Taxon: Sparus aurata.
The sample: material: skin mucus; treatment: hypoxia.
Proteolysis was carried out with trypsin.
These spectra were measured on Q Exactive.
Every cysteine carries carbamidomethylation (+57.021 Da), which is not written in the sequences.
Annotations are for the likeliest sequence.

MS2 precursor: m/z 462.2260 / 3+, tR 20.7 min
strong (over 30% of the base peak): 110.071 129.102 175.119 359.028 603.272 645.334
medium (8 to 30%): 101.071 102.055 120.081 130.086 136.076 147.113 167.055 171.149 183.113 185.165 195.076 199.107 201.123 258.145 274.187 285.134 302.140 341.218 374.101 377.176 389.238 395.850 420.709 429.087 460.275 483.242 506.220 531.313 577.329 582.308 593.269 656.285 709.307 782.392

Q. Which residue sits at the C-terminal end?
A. R (arginine).

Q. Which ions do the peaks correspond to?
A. 102.06 -> Imm-E, 110.07 -> Imm-H, 136.08 -> Imm-Y, 175.12 -> y_1, 302.14 -> y_5²⁺, 377.18 -> y_3, 506.22 -> y_4, 603.27 -> y_5, 645.33 -> b_5, 782.39 -> b_6

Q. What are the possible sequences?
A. RYPIDHPESDR
Match confidence: very high
Alternatives: none in contention

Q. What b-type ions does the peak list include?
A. b5 and b6.